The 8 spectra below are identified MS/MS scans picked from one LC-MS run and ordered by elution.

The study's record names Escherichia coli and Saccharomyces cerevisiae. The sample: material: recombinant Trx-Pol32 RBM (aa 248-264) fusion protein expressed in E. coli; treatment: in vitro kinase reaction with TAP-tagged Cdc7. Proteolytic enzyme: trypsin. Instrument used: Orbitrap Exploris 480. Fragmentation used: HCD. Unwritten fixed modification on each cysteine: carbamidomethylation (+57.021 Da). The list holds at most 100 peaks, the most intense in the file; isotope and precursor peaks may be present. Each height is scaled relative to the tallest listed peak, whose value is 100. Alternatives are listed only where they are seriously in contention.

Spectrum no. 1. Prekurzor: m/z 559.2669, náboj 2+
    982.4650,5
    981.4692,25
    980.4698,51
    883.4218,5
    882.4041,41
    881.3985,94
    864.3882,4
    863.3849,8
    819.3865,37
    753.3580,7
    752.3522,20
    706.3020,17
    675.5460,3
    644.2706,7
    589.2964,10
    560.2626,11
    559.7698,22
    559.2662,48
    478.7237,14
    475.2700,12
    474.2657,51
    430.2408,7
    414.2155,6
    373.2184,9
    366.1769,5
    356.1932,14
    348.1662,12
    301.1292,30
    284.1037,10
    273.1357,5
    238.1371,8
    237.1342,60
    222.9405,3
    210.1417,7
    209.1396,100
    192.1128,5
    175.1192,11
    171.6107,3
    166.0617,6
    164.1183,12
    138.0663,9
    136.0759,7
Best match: YDIHDIEGR
Estimated probability: 90%
Calculated monoisotopic mass: 1116.5200 Da
Mass error: -0.7 ppm
Backbone bonds with an ion: 3 of 8
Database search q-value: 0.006
Observed mass: 1116.519 Da
Peak identities:
- y4, 474.2657
- parent²⁺, 559.2662
- parent²⁺+i, 559.7698
- y4+i, 475.2700
- y1, 175.1192
- y5, 589.2964
- imm. Y, 136.0759
- b5, 644.2706

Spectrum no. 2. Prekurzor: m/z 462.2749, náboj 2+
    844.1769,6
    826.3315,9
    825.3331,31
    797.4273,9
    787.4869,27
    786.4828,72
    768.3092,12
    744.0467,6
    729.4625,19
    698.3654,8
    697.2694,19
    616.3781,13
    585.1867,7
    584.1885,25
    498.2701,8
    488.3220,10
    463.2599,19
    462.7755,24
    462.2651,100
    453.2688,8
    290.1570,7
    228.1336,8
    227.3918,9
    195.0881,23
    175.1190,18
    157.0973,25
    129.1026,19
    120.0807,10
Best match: HGLQSILR
Estimated probability: 99%
Calculated monoisotopic mass: 922.5348 Da
Mass error: +0.4 ppm
Backbone bonds with an ion: 5 of 7
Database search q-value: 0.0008
Observed mass: 922.535 Da
Peak identities:
- y7, 786.4828
- y7+i, 787.4869
- b2, 195.0881
- y6, 729.4625
- y1, 175.1190
- y5, 616.3781
- y4, 488.3220
- parent-H2O²⁺, 453.2688

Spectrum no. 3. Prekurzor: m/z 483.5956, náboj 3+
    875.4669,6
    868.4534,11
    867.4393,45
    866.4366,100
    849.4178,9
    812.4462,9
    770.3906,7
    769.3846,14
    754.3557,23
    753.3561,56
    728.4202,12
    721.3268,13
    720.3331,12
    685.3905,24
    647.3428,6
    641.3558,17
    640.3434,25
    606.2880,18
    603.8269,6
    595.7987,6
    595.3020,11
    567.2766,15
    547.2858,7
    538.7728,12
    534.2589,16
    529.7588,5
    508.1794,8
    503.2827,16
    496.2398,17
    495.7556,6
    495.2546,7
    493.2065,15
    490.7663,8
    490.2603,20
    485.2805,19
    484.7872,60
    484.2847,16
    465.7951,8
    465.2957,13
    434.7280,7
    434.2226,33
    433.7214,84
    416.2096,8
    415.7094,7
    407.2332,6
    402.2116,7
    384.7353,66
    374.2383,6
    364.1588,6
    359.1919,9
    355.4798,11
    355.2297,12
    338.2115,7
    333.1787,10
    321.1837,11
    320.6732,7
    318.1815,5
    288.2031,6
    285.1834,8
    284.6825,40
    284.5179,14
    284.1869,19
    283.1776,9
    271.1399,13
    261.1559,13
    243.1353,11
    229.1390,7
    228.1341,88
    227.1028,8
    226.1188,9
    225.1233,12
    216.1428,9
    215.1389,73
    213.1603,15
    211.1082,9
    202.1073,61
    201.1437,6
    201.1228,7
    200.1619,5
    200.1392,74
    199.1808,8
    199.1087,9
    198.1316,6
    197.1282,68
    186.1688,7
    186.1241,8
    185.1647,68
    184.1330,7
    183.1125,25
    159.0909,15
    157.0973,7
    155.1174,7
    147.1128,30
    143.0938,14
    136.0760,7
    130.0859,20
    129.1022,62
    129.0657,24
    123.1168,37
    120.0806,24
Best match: EILNLPEHELNK
Estimated probability: 99%
Calculated monoisotopic mass: 1447.7671 Da
Mass error: -1.5 ppm
Backbone bonds with an ion: 10 of 11
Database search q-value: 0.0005
Observed mass: 1447.765 Da
Peak identities:
- y7, 866.4366
- y7²⁺, 433.7214
- a2, 215.1389
- y1-H2O, 129.1022
- y7+i, 867.4393
- y7²⁺+i, 434.2226
- y1, 147.1128
- y5, 640.3434
- y8²⁺, 490.2603
- y1-NH3, 130.0859
- internal PEHEL, 606.2880
- y4, 503.2827
- internal PEHE, 493.2065
- y6, 769.3846
- y2, 261.1559
- internal PEHELN, 720.3331
- b2-H2O, 225.1233
- y9-NH3²⁺, 538.7728
- b2, 243.1353
- y7-NH3, 849.4178
- a2+i, 216.1428
- y8²⁺+i, 490.7663
- y9²⁺, 547.2858
- y6+i, 770.3906
- y5²⁺, 320.6732
- y7²⁺+2i, 434.7280
- b3-H2O, 338.2115
- y10²⁺, 603.8269
- internal PEH, 364.1588
- y3, 374.2383
- b9-NH3²⁺, 529.7588
Apparently also in the isolation window: VIWAYGEK [z=2] - b2 213.1603, y3 333.1787, y4 496.2398, y5 567.2766, y6 753.3561

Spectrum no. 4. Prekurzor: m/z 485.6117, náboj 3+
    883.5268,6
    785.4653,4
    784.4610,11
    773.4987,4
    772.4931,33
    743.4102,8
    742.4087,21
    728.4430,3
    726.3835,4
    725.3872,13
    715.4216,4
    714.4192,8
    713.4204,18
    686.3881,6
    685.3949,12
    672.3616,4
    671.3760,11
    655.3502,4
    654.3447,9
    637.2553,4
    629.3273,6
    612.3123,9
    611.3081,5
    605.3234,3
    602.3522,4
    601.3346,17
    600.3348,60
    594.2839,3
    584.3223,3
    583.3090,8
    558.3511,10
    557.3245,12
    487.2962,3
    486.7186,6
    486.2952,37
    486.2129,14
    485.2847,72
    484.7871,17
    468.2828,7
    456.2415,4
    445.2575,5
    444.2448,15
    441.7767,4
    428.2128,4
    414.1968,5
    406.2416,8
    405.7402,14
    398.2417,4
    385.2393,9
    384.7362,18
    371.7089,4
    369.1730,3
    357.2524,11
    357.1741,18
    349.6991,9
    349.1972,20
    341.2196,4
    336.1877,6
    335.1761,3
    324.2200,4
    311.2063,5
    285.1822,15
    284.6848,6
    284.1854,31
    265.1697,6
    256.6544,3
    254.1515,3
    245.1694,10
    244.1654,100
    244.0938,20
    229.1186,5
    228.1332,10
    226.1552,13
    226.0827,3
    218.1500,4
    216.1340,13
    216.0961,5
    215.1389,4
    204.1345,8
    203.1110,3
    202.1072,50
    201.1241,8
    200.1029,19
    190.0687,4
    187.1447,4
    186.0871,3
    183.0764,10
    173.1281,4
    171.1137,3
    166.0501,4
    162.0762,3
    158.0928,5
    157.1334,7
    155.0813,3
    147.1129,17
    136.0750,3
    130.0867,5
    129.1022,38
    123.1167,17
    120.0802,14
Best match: SKLDLNALNELPK
Estimated probability: 99%
Calculated monoisotopic mass: 1453.8140 Da
Mass error: -0.5 ppm
Backbone bonds with an ion: 9 of 12
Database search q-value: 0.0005
Observed mass: 1453.813 Da
Peak identities:
- y2, 244.1654
- y5, 600.3348
- y1-H2O, 129.1022
- b7, 742.4087
- y6, 713.4204
- internal LNE, 357.1741
- y1, 147.1129
- y5+i, 601.3346
- b4, 444.2448
- b7-NH3, 725.3872
- y2-H2O, 226.1552
- b2, 216.1340
- b5, 557.3245
- b6, 671.3760
- y3, 357.2524
- y7, 784.4610
- y2+i, 245.1694
- b6-NH3, 654.3447
- a7, 714.4192
- b7+i, 743.4102
- y5-NH3, 583.3090
- y4-H2O, 468.2828
- b6²⁺, 336.1877
- y1-NH3, 130.0867
- b3-H2O, 311.2063
- internal DLNA, 414.1968
- internal ALNE, 428.2128
- a7+i, 715.4216
- b6-NH3+i, 655.3502
- y7+i, 785.4653
- b7²⁺, 371.7089
- internal LDLN, 456.2415

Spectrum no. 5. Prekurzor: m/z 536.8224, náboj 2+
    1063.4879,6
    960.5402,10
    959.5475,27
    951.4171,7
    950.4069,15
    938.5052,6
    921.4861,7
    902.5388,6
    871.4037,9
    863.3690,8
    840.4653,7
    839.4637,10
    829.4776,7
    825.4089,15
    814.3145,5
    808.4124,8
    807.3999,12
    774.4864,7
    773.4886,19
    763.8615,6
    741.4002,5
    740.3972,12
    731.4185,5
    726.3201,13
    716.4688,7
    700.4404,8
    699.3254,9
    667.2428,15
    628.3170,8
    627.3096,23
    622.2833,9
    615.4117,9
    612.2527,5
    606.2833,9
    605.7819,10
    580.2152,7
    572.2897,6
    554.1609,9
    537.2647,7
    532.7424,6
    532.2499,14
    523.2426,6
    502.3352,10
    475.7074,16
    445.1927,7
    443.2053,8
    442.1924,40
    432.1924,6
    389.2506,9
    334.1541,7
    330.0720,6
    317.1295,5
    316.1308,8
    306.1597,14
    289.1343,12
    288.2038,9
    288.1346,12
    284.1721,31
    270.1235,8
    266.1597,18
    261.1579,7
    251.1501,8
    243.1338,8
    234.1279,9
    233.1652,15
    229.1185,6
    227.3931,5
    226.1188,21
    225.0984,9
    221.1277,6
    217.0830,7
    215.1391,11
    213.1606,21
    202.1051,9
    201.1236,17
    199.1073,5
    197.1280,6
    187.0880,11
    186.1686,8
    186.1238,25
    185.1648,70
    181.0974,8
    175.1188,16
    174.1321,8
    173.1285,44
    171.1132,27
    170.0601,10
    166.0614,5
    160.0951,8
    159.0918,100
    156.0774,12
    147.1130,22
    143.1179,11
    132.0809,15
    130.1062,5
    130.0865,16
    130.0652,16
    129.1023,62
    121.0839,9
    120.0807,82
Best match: LGEGTLITLR
Estimated probability: 90%
Calculated monoisotopic mass: 1071.6288 Da
Mass error: +1.3 ppm
Backbone bonds with an ion: 9 of 9
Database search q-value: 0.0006
Observed mass: 1071.630 Da
Peak identities:
- y9, 959.5475
- b2, 171.1132
- y7, 773.4886
- y1, 175.1188
- a2, 143.1179
- y4, 502.3352
- y5, 615.4117
- y3, 389.2506
- y2, 288.2038
- y6, 716.4688
- y7+i, 774.4864
- y8, 902.5388

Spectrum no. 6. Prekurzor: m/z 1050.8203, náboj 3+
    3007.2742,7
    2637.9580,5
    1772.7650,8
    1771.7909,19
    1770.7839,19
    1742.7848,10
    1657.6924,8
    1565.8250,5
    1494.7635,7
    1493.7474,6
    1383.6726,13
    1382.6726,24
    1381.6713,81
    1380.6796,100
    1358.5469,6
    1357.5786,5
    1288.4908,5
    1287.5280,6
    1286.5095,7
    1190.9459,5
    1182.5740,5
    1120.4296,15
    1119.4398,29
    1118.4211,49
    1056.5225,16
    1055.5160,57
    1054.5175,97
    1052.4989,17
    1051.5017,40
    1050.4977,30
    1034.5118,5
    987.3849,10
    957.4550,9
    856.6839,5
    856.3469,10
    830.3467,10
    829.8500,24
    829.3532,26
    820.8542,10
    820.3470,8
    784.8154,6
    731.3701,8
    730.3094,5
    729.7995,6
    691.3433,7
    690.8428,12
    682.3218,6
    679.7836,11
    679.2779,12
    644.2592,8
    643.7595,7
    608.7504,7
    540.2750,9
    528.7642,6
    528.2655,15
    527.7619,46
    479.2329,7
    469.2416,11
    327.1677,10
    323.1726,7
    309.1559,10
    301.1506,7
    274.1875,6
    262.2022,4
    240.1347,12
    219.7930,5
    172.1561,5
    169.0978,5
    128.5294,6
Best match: AGDRDEPDMMPAATQALPTQPPEGAAEEVR
Estimated probability: 90%
Calculated monoisotopic mass: 3149.4394 Da
Mass error: -0.1 ppm
Backbone bonds with an ion: 14 of 29
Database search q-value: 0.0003
Observed mass: 3149.439 Da
Peak identities:
- y13, 1380.6796
- y10, 1054.5175
- y13+i, 1381.6713
- y10+i, 1055.5160
- b10, 1118.4211
- y10²⁺, 527.7619
- b16²⁺, 829.3532
- b16²⁺+i, 829.8500
- y13+2i, 1382.6726
- b17, 1770.7839
- b17+i, 1771.7909
- y10+2i, 1056.5225
- y10²⁺+i, 528.2655
- y13+3i, 1383.6726
- y13²⁺, 690.8428
- b13²⁺, 679.2779
- internal PAA, 240.1347
- internal PAATQ, 469.2416
- b13²⁺+i, 679.7836
- internal PTQ, 327.1677
- b8, 856.3469
- internal PTQ-H2O, 309.1559
- b16²⁺+2i, 830.3467
- b16-H2O²⁺+i, 820.8542
- b9, 987.3849
- a17, 1742.7848
- internal PAATQA, 540.2750
- y9, 957.4550
- y7, 731.3701
- b16-H2O²⁺, 820.3470
- b6, 644.2592
- b16, 1657.6924
- y13²⁺+i, 691.3433
- b12²⁺, 643.7595
- b12, 1286.5095
- y9²⁺, 479.2329
- internal QPP, 323.1726
- y14+i, 1494.7635
- internal ATQ, 301.1506
- y10²⁺+2i, 528.7642
- y13-NH3²⁺, 682.3218
- y2, 274.1875
- b14²⁺, 729.7995
- b15-H2O²⁺, 784.8154
- y14, 1493.7474
- y11, 1182.5740
- internal PA, 169.0978

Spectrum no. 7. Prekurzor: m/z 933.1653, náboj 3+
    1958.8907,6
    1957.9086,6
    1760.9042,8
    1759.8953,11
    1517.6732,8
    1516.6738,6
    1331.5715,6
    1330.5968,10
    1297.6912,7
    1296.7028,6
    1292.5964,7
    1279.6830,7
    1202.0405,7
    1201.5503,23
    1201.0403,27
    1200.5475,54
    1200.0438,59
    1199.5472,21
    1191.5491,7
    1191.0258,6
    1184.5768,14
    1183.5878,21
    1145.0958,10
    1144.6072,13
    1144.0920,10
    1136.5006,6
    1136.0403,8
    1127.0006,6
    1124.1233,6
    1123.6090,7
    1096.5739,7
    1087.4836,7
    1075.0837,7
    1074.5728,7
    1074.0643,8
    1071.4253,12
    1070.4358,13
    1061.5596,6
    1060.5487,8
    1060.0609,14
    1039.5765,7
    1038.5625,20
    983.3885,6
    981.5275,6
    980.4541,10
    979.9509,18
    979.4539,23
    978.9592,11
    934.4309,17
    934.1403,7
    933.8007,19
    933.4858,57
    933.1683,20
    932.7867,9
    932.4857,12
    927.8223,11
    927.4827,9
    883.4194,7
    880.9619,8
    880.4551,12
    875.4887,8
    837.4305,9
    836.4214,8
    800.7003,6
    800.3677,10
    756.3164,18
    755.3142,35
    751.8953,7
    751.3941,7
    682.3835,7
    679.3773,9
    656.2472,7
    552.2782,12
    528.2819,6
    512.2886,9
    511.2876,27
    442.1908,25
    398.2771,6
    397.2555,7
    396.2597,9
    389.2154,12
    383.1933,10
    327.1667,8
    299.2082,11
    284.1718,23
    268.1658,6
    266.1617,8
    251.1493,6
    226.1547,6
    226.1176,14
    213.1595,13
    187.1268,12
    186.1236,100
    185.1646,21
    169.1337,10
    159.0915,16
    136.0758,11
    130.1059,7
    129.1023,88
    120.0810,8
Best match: KPVADPAPVYPQTHLSFLANVYNQK
Estimated probability: 90%
Calculated monoisotopic mass: 2796.4599 Da
Mass error: +5.1 ppm
Backbone bonds with an ion: 14 of 24
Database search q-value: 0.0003
Observed mass: 2796.474 Da
Peak identities:
- y1-H2O, 129.1023
- b5, 511.2876
- y10, 1183.5878
- b10, 1038.5625
- y18²⁺, 1060.0609
- y3, 389.2154
- y4, 552.2782
- y15²⁺, 880.4551
- imm. Y, 136.0758
- parent-NH3³⁺+i, 927.8223
- y15, 1759.8953
- y6²⁺, 383.1933
- y20²⁺, 1144.0920
- parent-NH3³⁺, 927.4827
- b7, 679.3773
- b4, 396.2597
- b5+i, 512.2886
- y15+i, 1760.9042
- b9, 875.4887
- y15²⁺+i, 880.9619
- internal PQT, 327.1667
- imm. F, 120.0810
- b20²⁺, 1074.0643
- y7, 836.4214
- b14²⁺, 751.3941
- y9, 1096.5739
- y11-NH3, 1279.6830
- y1-H2O+i, 130.1059
- b20²⁺+i, 1074.5728
- b20²⁺+2i, 1075.0837
- b14²⁺+i, 751.8953
- b21²⁺, 1123.6090
- b18²⁺, 981.5275
- b2, 226.1547
- y11, 1296.7028
- internal PVA, 268.1658
- internal PAPVY, 528.2819

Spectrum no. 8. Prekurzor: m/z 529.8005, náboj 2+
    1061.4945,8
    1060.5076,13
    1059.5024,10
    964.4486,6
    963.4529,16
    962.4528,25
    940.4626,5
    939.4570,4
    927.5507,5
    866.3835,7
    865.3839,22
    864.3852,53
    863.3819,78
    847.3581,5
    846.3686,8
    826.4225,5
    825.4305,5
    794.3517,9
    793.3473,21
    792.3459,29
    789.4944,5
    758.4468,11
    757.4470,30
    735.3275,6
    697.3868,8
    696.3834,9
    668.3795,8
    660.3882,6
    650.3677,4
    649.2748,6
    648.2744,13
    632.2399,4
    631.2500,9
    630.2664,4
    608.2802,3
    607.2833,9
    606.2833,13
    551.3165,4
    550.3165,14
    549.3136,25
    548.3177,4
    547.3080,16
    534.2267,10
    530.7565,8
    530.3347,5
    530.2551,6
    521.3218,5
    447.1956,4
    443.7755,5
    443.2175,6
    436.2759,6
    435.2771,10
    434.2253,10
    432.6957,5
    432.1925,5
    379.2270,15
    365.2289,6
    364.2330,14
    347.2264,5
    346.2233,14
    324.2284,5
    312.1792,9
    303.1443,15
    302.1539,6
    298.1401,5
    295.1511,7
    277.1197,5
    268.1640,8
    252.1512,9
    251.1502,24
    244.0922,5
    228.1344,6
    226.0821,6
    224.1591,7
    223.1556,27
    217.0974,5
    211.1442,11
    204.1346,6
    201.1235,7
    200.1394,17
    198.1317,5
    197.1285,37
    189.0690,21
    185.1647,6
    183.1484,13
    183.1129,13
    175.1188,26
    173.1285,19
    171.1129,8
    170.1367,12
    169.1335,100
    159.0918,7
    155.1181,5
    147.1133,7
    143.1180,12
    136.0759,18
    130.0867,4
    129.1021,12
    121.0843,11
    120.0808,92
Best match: MGLPILTEGK
Estimated probability: 90%
Calculated monoisotopic mass: 1057.5842 Da
Mass error: +2.2 ppm
Backbone bonds with an ion: 8 of 9
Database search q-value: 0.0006
Observed mass: 1057.586 Da
Peak identities:
- y7, 757.4470
- b2, 189.0690
- y5, 547.3080
- y7²⁺, 379.2270
- y1-H2O, 129.1021
- y7+i, 758.4468
- y4, 434.2253
- y1, 147.1133
- b3, 302.1539
- y6, 660.3882
- y2, 204.1346
- y9, 927.5507
- y1-NH3, 130.0867
Apparently also in the isolation window: HILANFENLPVAGEYMHR [z=4] - y1 175.1188, b2 251.1502, y2 312.1792, b3 364.2330, y3 443.2175, b5 549.3136, y4 606.2833, b6 696.3834, y5 735.3275, y6 792.3459, b7 825.4305, y7 863.3819, y8 962.4528, y9 1059.5024